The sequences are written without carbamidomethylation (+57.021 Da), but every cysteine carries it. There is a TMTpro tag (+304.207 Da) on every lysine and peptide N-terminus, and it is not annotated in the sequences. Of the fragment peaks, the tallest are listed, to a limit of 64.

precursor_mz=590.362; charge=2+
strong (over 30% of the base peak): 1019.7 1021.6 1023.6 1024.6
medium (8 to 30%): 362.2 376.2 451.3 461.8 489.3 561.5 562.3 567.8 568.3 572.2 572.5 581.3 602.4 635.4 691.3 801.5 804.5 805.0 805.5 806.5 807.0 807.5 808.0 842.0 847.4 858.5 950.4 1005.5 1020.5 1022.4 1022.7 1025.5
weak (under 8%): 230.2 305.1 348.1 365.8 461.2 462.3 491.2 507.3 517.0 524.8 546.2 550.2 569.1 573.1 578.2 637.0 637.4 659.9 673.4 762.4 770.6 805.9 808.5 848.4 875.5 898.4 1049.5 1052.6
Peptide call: ALLAGAGFR, probability 99%
Formula: C48[13C]7H91N13[15N]2O13 | Theoretical neutral mass: 1178.7096 Da | Share of listed intensity explained: 19% | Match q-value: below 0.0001 | Source protein: O-methyltransferase (KY5_7330, A0A291QLA8) | Location: 319-327 | Taxon: Streptomyces formicae | Precursor neutral mass: 1178.709 Da
Assignments:
* 305.1 = y2-NH3
* 348.1 = a1
* 362.2 = y3-NH3
* 376.2 = b1
* 461.2 = a2
* 489.3 = b2
* 507.3 = y5
* 581.3 = precursor-H2O++
* 602.4 = b3
* 673.4 = b4
* 691.3 = y7
* 801.5 = b6
* 804.5 = y8
* 858.5 = b7
* 1005.5 = b8

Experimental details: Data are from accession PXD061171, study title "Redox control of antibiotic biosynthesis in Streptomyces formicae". Taxon: Streptomyces formicae. Sample details: material: whole-cell biomass; medium: SFM agar; time: 5 days growth. Proteolysis was carried out with trypsin. The instrument in this experiment was Orbitrap Eclipse; ions were fragmented by CID. The fragment scans are low resolution (about ±0.5 m/z).